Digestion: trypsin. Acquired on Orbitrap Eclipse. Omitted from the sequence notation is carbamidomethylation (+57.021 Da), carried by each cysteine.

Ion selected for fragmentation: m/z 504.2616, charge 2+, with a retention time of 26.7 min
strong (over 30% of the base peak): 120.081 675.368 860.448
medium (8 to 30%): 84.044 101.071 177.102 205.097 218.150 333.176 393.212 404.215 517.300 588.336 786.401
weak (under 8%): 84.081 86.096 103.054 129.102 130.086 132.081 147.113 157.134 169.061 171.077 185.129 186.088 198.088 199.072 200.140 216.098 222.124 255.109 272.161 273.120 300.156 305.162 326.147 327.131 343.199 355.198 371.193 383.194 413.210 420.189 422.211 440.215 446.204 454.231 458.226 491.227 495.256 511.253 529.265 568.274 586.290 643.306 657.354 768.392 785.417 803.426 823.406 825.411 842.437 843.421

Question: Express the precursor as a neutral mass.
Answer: Computed: 1006.509 Da. Method: (m/z − 1.00728) × 2.

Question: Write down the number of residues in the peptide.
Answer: It has 10 residues.

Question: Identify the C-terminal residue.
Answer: K = lysine.

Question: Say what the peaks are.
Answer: 84.044 = Imm-Q-NH3, 84.081 = Imm-K-NH3, 86.096 = Imm-L/I, 101.071 = Imm-Q, 120.081 = Imm-F, 129.102 = y1-H2O+, 130.086 = y1-NH3+, 147.113 = y1+, 157.134 = internal AL-CO, 177.102 = a2+, 185.129 = internal AL, 186.088 = internal GQ, 198.088 = internal QS-H2O, 200.140 = y2-H2O+, 205.097 = b2+, 216.098 = internal QS, 218.150 = y2+, 255.109 = internal GQS-H2O, 272.161 = internal SAL, 273.120 = internal GQS, 300.156 = internal LAD, 305.162 = a3+, 333.176 = y3+, 343.199 = internal SALA, 371.193 = internal ALAD, 393.212 = y8-H2O++, 404.215 = y4+, 420.189 = b4+, 422.211 = y9-NH3++, 491.227 = b5+, 495.256 = prec-H2O++, 517.300 = y5+, 588.336 = y6+, 657.354 = y7-H2O+, 675.368 = y7+, 785.417 = y8-H2O+, 786.401 = y8-NH3+, 803.426 = y8+, 842.437 = y9-H2O+, 843.421 = y9-NH3+, 860.448 = y9+

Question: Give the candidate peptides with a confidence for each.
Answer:
  FGQSALADAK, probability 0.99

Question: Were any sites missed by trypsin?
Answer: None present.